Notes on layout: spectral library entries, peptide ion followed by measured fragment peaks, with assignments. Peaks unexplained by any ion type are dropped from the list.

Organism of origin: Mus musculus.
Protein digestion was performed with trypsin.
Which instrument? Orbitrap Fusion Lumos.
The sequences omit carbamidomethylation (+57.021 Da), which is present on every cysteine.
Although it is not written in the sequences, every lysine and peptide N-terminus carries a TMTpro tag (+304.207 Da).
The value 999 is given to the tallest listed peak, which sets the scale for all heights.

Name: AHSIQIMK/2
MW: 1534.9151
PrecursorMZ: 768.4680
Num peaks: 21
110.072 397 immonium H
305.217 601 tag ion
329.185 119 int SIQ
348.259 464 a_1+
376.253 984 b_1+
451.321 731 y_1+
466.243 155 int HSIQ
485.319 238 a_2+
513.315 937 b_2+
572.353 312 a_3+
582.360 770 y_2+
600.346 984 b_3+
695.444 621 y_3+
713.422 527 b_4+
823.508 413 y_4+
841.490 999 b_5+
936.588 177 y_5+
954.577 479 b_6+
1023.625 326 y_6+
1085.607 176 b_7+
1160.679 288 y_7+
Estimated probability: 0.99

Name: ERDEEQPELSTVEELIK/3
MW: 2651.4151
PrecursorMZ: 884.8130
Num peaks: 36
101.072 84 immonium Q
173.130 101 int LS-CO
199.108 88 int PE-CO
201.125 106 int LS
227.105 220 int PE
259.094 59 int EE
305.217 200 tag ion
340.191 76 int PEL
406.259 107 a_1+
434.262 89 b_1+
451.322 999 y_1+
482.243 165 b_5++
546.268 215 b_6++
564.409 476 y_2+
659.318 742 b_8++
677.492 234 y_3+
705.396 94 b_3+
715.860 291 b_9++
750.369 264 b_10-H2O++
759.384 234 b_10++
800.896 278 b_11-H2O++
801.398 332 b_11-NH3++
806.536 174 y_4+
809.909 76 b_11++
850.424 76 b_12-H2O++
917.574 84 y_5-H2O+
923.962 116 b_13++
924.464 175 b_13++ iso1
935.576 161 y_5+
963.474 125 b_5+
988.473 196 b_14++
1034.653 86 y_6+
1074.511 96 b_6-NH3+
1091.520 300 b_6+
1092.537 120 b_16-H2O++
1317.626 168 b_8+
Estimated probability: 0.99

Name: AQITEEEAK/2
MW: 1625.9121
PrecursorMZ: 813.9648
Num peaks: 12
305.218 434 tag ion
348.252 256 a_1+
376.255 744 b_1+
451.321 889 y_1+
504.314 999 b_2+
522.362 712 y_2+
617.398 508 b_3+
651.401 346 y_3+
847.490 302 b_5+
976.528 342 b_6+
1010.545 388 y_6+
1105.586 489 b_7+
Estimated probability: 0.99

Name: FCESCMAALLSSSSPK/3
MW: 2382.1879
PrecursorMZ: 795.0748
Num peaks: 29
102.055 86 immonium E
104.053 470 immonium M
120.081 127 immonium F
157.134 43 int AL-CO
173.129 40 int LS-CO
175.091 28 int MA-CO
185.130 30 int AL
201.125 56 int LS
203.086 42 int MA
274.692 55 y_2++
292.080 35 int CM
305.216 159 tag ion
451.323 392 y_1+
548.375 999 y_2+
612.316 147 b_2+
617.398 36 y_3-H2O+
635.408 247 y_3+
722.441 205 y_4+
741.357 363 b_3+
809.475 174 y_5+
828.389 232 b_4+
896.510 237 y_6+
970.405 95 b_5-H2O+
988.423 758 b_5+
1009.592 65 y_7+
1119.464 187 b_6+
1190.507 219 b_7+
1261.541 331 b_8+
1374.625 51 b_9+
Estimated probability: 0.99

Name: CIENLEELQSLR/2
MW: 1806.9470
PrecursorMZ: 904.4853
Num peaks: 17
175.119 999 y_1+
288.202 255 y_2+
305.215 264 tag ion
437.253 364 a_1+
465.248 534 b_1+
578.326 275 b_2+
616.383 485 y_5+
745.426 587 y_6+
793.420 237 a_4+
821.419 473 b_4+
987.539 250 y_8+
1063.541 384 b_6+
1101.608 799 y_9+
1192.586 479 b_7+
1212.646 231 y_10-H2O+
1230.631 336 y_10+
1343.723 332 y_11+
Estimated probability: 0.99

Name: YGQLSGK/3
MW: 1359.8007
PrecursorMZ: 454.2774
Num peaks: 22
101.072 150 immonium Q
117.066 57 int SG-CO
136.076 142 immonium Y
145.062 62 int SG
173.130 172 int LS-CO
186.088 46 int GQ
201.124 56 int LS
226.165 61 y_1++
242.150 50 int QL
254.676 42 y_2++
258.147 57 int LSG
305.216 366 tag ion
440.284 255 a_1+
451.322 510 y_1+
468.281 543 b_1+
508.345 671 y_2+
525.302 669 b_2+
577.369 42 y_3-H2O+
595.375 558 y_3+
625.368 406 a_3+
653.361 999 b_3+
708.454 79 y_4+
Estimated probability: 0.99